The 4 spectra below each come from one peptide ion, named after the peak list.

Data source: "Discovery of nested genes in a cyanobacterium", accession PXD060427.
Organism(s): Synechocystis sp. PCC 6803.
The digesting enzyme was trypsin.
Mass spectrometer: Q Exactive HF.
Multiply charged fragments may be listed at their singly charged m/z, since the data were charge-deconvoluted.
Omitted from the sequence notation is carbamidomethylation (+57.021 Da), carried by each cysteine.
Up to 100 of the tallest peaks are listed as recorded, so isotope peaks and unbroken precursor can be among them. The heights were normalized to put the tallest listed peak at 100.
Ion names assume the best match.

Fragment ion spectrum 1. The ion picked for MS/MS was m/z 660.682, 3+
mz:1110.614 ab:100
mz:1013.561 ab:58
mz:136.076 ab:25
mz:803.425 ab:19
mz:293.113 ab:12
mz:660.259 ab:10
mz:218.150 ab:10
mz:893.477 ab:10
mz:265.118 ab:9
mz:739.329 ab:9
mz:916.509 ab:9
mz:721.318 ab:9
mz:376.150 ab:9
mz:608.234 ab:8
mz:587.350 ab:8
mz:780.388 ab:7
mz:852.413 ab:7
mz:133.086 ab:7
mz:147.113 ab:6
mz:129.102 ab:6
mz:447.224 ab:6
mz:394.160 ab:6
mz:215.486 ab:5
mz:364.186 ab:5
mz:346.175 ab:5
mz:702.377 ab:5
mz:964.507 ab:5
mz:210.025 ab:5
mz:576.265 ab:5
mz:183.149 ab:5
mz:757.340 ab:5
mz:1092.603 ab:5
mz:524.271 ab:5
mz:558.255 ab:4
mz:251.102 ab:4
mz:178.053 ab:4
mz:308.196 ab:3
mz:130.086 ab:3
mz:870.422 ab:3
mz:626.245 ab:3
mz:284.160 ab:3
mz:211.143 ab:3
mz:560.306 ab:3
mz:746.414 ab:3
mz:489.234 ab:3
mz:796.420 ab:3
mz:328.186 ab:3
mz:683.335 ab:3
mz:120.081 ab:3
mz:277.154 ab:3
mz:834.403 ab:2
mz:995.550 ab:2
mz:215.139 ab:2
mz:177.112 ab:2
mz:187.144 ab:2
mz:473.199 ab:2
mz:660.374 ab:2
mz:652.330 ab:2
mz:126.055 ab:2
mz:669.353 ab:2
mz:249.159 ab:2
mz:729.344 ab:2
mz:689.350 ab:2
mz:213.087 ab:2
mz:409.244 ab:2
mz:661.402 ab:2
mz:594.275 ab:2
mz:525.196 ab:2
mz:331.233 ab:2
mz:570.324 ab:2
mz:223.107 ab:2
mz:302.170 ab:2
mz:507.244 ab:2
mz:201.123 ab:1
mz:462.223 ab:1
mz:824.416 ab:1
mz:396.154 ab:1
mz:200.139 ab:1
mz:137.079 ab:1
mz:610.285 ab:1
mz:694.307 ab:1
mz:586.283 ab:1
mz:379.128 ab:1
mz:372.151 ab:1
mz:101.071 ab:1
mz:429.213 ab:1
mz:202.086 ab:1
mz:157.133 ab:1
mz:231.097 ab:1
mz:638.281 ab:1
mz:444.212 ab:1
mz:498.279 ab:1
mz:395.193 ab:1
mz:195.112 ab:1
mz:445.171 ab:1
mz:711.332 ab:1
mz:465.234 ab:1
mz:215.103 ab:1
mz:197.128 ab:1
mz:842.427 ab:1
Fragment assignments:
m/z 147.113: y1 +K
m/z 218.150: y2 +A
m/z 331.233: y3 +I
m/z 587.350: y5 +QQ
m/z 702.377: y6 +D
m/z 803.425: y7 +T
m/z 916.509: y8 +L
m/z 1013.561: y9 +P
m/z 1110.614: y10 +P
m/z 293.113: b2 +YE
m/z 394.160: b3 +T
m/z 507.244: b4 +L
m/z 594.275: b5 +S
m/z 757.340: b6 +Y
m/z 870.422: b7 +L
m/z 129.102: y1-H2O
m/z 130.086: y1-NH3
m/z 200.139: y2-H2O
m/z 201.123: y2-NH3
m/z 570.324: y5-NH3
m/z 995.550: y9-H2O
m/z 498.279: y9-H2O^2+
m/z 1092.603: y10-H2O
m/z 376.150: b3-H2O
m/z 489.234: b4-H2O
m/z 576.265: b5-H2O
m/z 739.329: b6-H2O
m/z 852.413: b7-H2O
m/z 265.118: a2
m/z 729.344: a6
m/z 842.427: a7
m/z 183.149: int. LP-CO
m/z 187.144: int. TL-CO
m/z 195.112: int. PP
m/z 197.128: int. TL-H2O
m/z 211.143: int. LP
m/z 213.087: int. ET-H2O
m/z 215.139: int. TL
m/z 223.107: int. SY-CO
m/z 231.097: int. ET
m/z 249.159: int. YL-CO
m/z 251.102: int. SY
m/z 277.154: int. YL
m/z 284.160: int. TLS-H2O
m/z 302.170: int. TLS
m/z 308.196: int. LPP
m/z 346.175: int. LSY-H2O
m/z 364.186: int. LSY
m/z 372.151: int. DQQ
m/z 409.244: int. PPLT
m/z 465.234: int. TLSY
m/z 473.199: int. TDQQ
m/z 524.271: int. PPLTD
m/z 652.330: int. PPLTDQ
m/z 683.335: int. PLTDQQ
m/z 101.071: immonium Q
m/z 136.076: immonium Y
m/z 137.079: immonium Y 13C
Candidate sequences:
1. YETLSYLPPLTDQQIAK (confidence 99%)
Protein: Ribulose bisphosphate carboxylase small subunit (cbbS, P54206)

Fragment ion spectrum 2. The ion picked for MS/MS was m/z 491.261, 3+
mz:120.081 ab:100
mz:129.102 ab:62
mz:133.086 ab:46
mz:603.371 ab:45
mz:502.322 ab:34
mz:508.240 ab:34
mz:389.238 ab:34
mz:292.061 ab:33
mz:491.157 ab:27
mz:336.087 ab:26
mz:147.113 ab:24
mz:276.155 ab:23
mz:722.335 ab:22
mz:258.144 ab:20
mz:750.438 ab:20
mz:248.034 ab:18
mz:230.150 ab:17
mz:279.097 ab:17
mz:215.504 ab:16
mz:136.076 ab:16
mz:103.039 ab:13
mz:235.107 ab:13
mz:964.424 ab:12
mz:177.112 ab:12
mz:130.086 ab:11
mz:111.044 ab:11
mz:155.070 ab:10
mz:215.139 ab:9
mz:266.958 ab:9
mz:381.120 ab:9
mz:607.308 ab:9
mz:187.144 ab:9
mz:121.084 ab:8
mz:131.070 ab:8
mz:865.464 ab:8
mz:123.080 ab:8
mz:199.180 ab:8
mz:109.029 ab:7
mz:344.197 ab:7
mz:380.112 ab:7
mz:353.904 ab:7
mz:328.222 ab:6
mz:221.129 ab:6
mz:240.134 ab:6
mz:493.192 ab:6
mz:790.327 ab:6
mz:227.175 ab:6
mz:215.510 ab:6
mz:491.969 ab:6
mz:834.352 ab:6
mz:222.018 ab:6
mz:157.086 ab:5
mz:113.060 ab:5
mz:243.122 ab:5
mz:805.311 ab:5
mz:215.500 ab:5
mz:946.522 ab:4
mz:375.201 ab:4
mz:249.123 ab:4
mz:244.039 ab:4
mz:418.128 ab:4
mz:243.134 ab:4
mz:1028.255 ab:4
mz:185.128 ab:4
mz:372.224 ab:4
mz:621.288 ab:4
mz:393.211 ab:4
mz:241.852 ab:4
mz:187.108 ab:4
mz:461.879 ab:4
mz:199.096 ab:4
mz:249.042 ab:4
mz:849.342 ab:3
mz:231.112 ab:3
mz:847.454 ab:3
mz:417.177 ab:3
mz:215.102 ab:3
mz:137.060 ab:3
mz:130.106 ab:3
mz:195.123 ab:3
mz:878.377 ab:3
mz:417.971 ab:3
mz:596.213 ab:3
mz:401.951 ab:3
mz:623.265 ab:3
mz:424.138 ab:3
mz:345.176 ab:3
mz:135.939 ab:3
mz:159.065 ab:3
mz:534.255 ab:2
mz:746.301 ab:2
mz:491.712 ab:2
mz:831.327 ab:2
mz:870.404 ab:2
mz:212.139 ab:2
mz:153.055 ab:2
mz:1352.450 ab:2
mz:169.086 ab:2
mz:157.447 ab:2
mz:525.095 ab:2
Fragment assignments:
m/z 147.113: y1 +K
m/z 276.155: y2 +E
m/z 389.238: y3 +L
m/z 195.123: y3^2+
m/z 502.322: y4 +L
m/z 603.371: y5 +T
m/z 750.438: y6 +F
m/z 865.464: y7 +D
m/z 230.150: b2 +TK
m/z 393.211: b3 +Y
m/z 508.240: b4 +D
m/z 607.308: b5 +V
m/z 722.335: b6 +D
m/z 129.102: y1-H2O
m/z 130.086: y1-NH3
m/z 258.144: y2-H2O
m/z 847.454: y7-H2O
m/z 946.522: y8-H2O
m/z 212.139: b2-H2O
m/z 375.201: b3-H2O
m/z 187.108: int. DV-CO
m/z 187.144: int. TL-CO
m/z 199.180: int. LL-CO
m/z 215.102: int. DV
m/z 215.139: int. TL
m/z 221.129: int. FT-CO
m/z 227.175: int. LL
m/z 231.112: int. FT-H2O
m/z 243.134: int. LE
m/z 249.123: int. FT
m/z 279.097: int. YD
m/z 328.222: int. TLL
m/z 493.192: int. YDVD
m/z 120.081: immonium F
m/z 136.076: immonium Y
m/z 121.084: immonium F 13C
m/z 130.106: y1-H2O 13C
Candidate sequences:
1. TKYDVDFTLLEK (confidence 99%)
Protein: Hydroperoxy fatty acid reductase Gpx2 (gpx2, P73824)

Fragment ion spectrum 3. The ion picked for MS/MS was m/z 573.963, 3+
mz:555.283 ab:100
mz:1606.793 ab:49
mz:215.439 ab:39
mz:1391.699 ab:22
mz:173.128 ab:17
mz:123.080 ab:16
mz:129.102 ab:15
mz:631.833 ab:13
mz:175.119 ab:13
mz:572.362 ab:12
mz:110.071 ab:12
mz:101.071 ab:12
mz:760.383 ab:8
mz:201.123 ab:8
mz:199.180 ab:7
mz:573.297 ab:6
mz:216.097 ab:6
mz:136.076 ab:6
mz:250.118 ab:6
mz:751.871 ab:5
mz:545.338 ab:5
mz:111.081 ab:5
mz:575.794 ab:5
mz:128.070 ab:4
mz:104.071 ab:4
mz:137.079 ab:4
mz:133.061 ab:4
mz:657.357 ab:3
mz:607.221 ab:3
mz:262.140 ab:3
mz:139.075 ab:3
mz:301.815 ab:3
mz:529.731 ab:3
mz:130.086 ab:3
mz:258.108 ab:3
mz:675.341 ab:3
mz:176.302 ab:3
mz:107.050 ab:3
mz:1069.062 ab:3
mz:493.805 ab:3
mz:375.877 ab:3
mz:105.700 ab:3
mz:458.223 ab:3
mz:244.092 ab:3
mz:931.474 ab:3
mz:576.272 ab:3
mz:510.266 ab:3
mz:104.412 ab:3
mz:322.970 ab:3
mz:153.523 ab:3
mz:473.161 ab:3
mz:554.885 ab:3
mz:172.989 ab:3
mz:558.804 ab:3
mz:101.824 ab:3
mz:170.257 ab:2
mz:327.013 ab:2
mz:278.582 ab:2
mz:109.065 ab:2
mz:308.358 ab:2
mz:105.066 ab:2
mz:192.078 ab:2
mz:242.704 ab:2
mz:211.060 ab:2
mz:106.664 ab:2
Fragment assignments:
m/z 175.119: y1 +R
m/z 572.362: y4 +QLR
m/z 631.833: y10^2+
m/z 1391.699: y11 +E
m/z 760.383: y12^2+ +Q
m/z 1606.793: y13 +S
m/z 201.123: b2 +IS
m/z 458.223: b4 +QE
m/z 751.871: y12-NH3^2+
m/z 173.128: a2
m/z 101.071: immonium Q
m/z 136.076: immonium Y
Candidate sequences:
1. ISQELNYNADQLRR (confidence 90%)
Protein: Chromosome partition protein Smc (slr7083, Q6ZEB5)

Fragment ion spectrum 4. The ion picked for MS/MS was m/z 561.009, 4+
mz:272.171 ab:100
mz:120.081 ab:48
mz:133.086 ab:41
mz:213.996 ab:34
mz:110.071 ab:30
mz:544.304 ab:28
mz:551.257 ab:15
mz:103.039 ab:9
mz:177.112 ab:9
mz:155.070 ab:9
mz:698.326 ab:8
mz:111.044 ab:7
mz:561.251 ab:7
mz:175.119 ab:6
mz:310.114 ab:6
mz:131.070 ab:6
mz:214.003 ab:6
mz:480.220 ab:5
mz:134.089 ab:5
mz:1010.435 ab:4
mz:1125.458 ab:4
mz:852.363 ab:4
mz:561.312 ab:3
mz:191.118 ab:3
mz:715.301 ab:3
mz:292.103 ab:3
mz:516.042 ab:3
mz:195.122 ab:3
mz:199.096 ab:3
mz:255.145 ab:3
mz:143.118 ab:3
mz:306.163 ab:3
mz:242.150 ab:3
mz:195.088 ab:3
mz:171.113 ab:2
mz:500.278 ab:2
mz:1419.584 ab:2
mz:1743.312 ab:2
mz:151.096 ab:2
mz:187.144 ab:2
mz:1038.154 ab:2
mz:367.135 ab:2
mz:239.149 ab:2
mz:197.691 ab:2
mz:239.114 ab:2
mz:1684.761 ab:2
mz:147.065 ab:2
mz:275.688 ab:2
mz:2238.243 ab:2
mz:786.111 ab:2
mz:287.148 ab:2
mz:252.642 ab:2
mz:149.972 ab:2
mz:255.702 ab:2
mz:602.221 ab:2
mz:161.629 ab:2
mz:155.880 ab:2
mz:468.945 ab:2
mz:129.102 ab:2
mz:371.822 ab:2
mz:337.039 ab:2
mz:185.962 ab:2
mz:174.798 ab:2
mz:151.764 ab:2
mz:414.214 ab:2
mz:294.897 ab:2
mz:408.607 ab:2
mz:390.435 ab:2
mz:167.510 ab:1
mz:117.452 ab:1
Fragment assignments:
m/z 175.119: y1 +R
m/z 272.171: y2 +P
m/z 310.114: b3 +DGH
m/z 367.135: b4 +G
m/z 480.220: b5 +L
m/z 551.257: b6 +A
m/z 698.326: b7 +F
m/z 255.145: y2-NH3
m/z 292.103: b3-H2O
m/z 143.118: int. GL-CO
m/z 171.113: int. GL
m/z 195.088: int. GH
m/z 239.114: int. TH
m/z 242.150: int. GLA
m/z 414.214: int. HLY
m/z 110.071: immonium H
m/z 120.081: immonium F
Candidate sequences:
1. DGHGLAFFDGTHLYEHGDPR (confidence 90%)
Protein: 1,4-alpha-glucan branching enzyme GlgB (glgB, P52981)